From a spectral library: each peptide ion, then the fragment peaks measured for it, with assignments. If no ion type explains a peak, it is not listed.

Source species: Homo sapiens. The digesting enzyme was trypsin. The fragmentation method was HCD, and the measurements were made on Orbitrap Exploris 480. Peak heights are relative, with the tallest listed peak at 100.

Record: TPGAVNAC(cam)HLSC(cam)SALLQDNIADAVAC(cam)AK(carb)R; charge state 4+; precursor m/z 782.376
171.113=7 (a2+)
175.119=13 (y1+)
230.077=8 (DN internal)
242.149=11 (LQ internal)
244.092=13 (QD internal)
258.109=7 (ADA internal)
327.167=4 (b4+)
346.220=7 (y2+)
357.177=13 (LQD internal)
358.134=14 (QDN internal)
417.256=11 (y3+)
454.707=4 (b9++)
471.218=10 (LQDN internal)
560.260=6 (y4-NH3+)
577.289=38 (y4+)
631.295=12 (y5-NH3+)
648.323=100 (y5+)
669.291=6 (b13-H2O++)
678.293=9 (b13++)
704.806=31 (b14-H2O++)
713.813=57 (b14++)
730.369=6 (y6-NH3+)
747.391=45 (y6+)
761.355=10 (b15-H2O++)
770.356=95 (b15++)
817.894=8 (b16-H2O++)
818.423=31 (y7+)
826.897=38 (b16++)
881.915=5 (b17-H2O++)
890.925=18 (b17++)
916.424=10 (y8-NH3+)
933.456=56 (y8+)
948.437=28 (b18++)
987.463=17 (y9-NH3+)
996.455=6 (b19-H2O++)
996.952=11 (b19-NH3++)
1004.492=76 (y9+)
1053.506=5 (y19++)
1061.997=11 (b20++)
1155.042=5 (b22++)
1426.623=8 (b14+)
1539.690=10 (b15+)
1652.778=8 (b16+)
Posterior probability: 90%